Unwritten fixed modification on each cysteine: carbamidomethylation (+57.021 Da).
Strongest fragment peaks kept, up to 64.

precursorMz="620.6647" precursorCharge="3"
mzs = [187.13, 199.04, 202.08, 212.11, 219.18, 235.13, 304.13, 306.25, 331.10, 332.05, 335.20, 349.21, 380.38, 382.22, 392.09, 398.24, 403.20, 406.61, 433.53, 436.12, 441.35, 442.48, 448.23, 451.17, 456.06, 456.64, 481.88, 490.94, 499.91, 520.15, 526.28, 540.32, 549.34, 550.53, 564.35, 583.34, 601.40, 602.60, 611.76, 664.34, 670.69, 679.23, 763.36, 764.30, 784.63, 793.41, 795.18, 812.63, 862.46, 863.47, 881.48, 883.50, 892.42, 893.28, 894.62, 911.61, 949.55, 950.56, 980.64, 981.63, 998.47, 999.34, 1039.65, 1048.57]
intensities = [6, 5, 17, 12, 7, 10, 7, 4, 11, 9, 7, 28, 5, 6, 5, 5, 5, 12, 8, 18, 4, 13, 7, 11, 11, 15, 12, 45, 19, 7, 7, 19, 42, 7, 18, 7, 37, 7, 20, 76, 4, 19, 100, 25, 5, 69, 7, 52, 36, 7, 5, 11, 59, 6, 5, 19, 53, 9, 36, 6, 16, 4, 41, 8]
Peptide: FRVPTPNVSVVDLTCR, probability 99%
PTMs: only the fixed ones
Chemical formula: C81H134N24O24S
Mass error: -0.0 ppm
Bonds covered: 11 of 15
Termini: one end was not made by the enzyme
Ions assigned: 202.08 -> b3++, 304.13 -> b2, 335.20 -> y2, 382.22 -> y6++, 403.20 -> b3, 436.12 -> y3, 456.64 -> b8++, 490.94 -> b9-H2O++, 499.91 -> b9++, 540.32 -> b10-H2O++, 549.34 -> y4, 550.53 -> y4 13C, 583.34 -> b5-H2O, 601.40 -> b5, 602.60 -> b5 13C, 664.34 -> y5, 763.36 -> y6, 764.30 -> y6 13C, 862.46 -> y7, 863.47 -> y7 13C, 911.61 -> b8, 949.55 -> y8, 950.56 -> y8 13C, 998.47 -> b9, 999.34 -> b9 13C, 1048.57 -> y9

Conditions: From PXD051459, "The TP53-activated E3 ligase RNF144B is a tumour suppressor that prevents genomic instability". This sample is of Mus musculus origin. Recorded for this sample: material: oncogene-expressing (E1A, HRas G12V) mouse embryonic fibroblasts; genotype: control shRNA (Renilla); medium: DMEM with 10% FBS. The protein sample was treated with trypsin for digestion. Instrument: Orbitrap Eclipse, HCD. Fragment tolerance: 0.5 m/z.